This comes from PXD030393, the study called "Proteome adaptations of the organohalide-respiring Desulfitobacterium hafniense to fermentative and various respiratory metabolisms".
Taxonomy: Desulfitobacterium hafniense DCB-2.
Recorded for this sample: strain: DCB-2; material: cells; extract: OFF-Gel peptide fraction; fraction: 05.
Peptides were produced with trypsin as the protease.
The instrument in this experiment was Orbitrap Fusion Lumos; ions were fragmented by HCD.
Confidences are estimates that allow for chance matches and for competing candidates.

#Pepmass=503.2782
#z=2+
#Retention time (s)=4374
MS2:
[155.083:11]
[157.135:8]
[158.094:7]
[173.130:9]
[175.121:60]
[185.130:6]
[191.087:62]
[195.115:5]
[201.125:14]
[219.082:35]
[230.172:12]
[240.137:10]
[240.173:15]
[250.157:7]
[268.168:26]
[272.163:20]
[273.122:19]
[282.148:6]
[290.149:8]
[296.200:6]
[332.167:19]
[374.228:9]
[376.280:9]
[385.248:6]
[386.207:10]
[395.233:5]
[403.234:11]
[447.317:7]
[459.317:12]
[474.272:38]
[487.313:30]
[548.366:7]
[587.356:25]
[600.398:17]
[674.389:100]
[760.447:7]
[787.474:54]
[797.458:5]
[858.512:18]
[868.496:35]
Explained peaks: 674.389 -> y6, 191.087 -> a2, 175.121 -> y1, 787.474 -> y7, 474.272 -> y4, 219.082 -> b2, 268.168 -> b3-CH4SO, 587.356 -> y5, 272.163 -> ALS internal, 332.167 -> b3, 273.122 -> y2-NH3, 858.512 -> y8, 201.125 -> LS internal, 155.083 -> b2-CH4SO, 403.234 -> y3, 386.207 -> y3-NH3, 173.130 -> LS-CO internal, 290.149 -> y2, 157.135 -> AL-CO internal, 158.094 -> y1-NH3, 385.248 -> ALSL internal, 185.130 -> AL internal
Peptide matches:
1. M[+15.9949]ALSLAIDR	confident
Modified residues: oxidation on M1 | Monoisotopic mass: 1004.5325 Da | Error: +9.3 ppm | Matched intensity: 73% | Bonds covered: 8 of 8 | Order not shown by the fragments: none